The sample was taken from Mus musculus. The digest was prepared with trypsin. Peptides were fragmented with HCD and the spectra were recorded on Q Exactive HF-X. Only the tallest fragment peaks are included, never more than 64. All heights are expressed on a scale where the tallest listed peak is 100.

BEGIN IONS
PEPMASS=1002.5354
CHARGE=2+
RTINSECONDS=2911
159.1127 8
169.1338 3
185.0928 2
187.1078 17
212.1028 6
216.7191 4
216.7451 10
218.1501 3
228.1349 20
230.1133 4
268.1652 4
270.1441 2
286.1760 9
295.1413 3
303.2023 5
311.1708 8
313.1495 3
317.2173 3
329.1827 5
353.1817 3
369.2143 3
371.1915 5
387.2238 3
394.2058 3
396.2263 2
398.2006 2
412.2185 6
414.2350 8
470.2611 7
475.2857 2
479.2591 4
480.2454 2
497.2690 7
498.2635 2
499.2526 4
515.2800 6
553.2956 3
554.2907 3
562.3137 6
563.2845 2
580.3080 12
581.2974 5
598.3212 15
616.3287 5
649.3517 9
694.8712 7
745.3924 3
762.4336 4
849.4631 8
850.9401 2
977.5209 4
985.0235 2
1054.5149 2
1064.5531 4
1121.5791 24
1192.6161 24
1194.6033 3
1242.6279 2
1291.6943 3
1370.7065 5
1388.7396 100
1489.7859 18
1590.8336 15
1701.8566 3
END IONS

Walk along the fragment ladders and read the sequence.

Since the precursor at m/z 1002.5354 has charge 2+, its neutral mass is 2003.056 Da.

y series, read from the C-terminus, starting from water plus a proton (19.018):
y2 218.1501: +199.1323 = a gap that fits A + K (order open)
y3 317.2173: +99.0672 = V
y5 475.2857: +158.0684 = a gap that fits A + S, or G + T (order open)
y6 562.3137: +87.0280 = S
y7 649.3517: +87.0380 = S
y8 762.4336: +113.0819 = L/I
y9 849.4631: +87.0295 = S
y10 977.5209: +128.0578 = Q
y11 1064.5531: +87.0322 = S
y12 1121.5791: +57.0260 = G
y13 1192.6161: +71.0370 = A
y14 1291.6943: +99.0782 = V
y15 1388.7396: +97.0453 = P
y16 1489.7859: +101.0463 = T
y17 1590.8336: +101.0477 = T
Going from the last y ion to the whole peptide (MH+): 413.23 = a gap (residues unknown)

Reading from the N-terminal end, the b series starts at a proton (1.007):
b2 187.1078: +186.1005 = a gap that fits S + V (order open)
b3 286.1760: +99.0682 = V
b4 414.2350: +128.0590 = Q
b5 515.2800: +101.0450 = T
b6 616.3287: +101.0487 = T
b ion 1242.6279: +626.2992 = a gap (residues unknown)

From these steps alone: [186.1005 Da]VQTTPVAGSQSLSS[158.0684 Da]V[199.1323 Da]. Mass does not tell L from I, so L stands for either.

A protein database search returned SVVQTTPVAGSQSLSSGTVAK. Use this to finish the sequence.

The gap of 186.1005 is SV, calculated 186.100.
The gap of 158.0684 is GT, calculated 158.069.
The gap of 199.1323 is AK, calculated 199.132.
Total: 2003.053 Da calculated, 2003.056 Da from the precursor.

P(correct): 0.99
Peak identities:
159.11: a2+
187.11: b2+
212.10: internal QT-H2O
218.15: y2+
228.13: internal VQ
230.11: internal QT
268.17: b3-H2O+
286.18: b3+
311.17: internal VQT-H2O
317.22: y3+
329.18: internal VQT
369.21: internal TPVA
396.23: b4-H2O+
412.22: internal PVAGS
414.24: b4+
475.29: y5+
497.27: b5-H2O+
515.28: b5+
562.31: y6+
598.32: b6-H2O+
616.33: b6+
649.35: y7+
694.87: y15++
745.39: y16++
762.43: y8+
849.46: y9+
850.94: y18-H2O++
977.52: y10+
1064.55: y11+
1121.58: y12+
1192.62: y13+
1242.63: b13+
1291.69: y14+
1370.71: y15-H2O+
1388.74: y15+
1489.79: y16+
1590.83: y17+
1701.86: y18-NH3+